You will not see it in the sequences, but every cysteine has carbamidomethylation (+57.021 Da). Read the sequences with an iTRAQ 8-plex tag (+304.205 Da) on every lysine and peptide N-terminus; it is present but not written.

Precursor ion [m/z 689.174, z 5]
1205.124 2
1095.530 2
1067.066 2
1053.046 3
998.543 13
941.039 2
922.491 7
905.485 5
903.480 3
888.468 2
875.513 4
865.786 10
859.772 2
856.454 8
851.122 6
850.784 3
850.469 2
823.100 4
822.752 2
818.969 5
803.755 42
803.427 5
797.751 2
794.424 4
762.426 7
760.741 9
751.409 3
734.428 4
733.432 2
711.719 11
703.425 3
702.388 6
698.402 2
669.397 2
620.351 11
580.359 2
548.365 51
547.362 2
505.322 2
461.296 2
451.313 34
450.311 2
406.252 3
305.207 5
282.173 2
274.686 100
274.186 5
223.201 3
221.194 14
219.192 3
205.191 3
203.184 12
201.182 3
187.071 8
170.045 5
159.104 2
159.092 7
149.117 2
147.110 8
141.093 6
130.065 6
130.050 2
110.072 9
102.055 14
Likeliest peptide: TVDLGDKGEIIMDHFEWLGEPK
Estimated probability: 0.99
Mods: only the fixed ones
Formula: C135[13C]21H245N36[15N]3O45S
Protein: Endoribonuclease-like protein (C7M84_000958, A0A423TV46)
Residues: 274-295
Precursor neutral mass: 3440.834 Da
Residues whose order the peaks leave open: T1-V2, G5-D6, G8-E9
Assignments: 274.686 [y2^2], 548.365 [y2], 803.755 [b16^3], 451.313 [y1], 102.055 [immonium E], 998.543 [b13^2], 711.719 [b14^3], 620.351 [b3], 865.786 [b17^3], 110.072 [immonium H], 760.741 [b15^3], 187.071 [GE internal], 762.426 [b9^2], 159.092 [immonium W], 922.491 [b19^3], 818.969 [b10^2], 905.485 [b6], 734.428 [y4], 875.513 [b11^2], 903.480 [y12^2], 1053.046 [y15^2], 1067.066 [b14^2], 669.397 [b7^2], 941.039 [b12^2], 1205.124 [b16^2], 733.432 [b4], 505.322 [b2]

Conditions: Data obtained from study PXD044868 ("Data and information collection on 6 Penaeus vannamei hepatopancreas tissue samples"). Sample from Penaeus vannamei. The sample: material: hepatopancreas; treatment: white spot syndrome virus infection; time: 12 h post infection. The proteins had been digested by trypsin. Instrument for these spectra: Q Exactive HF.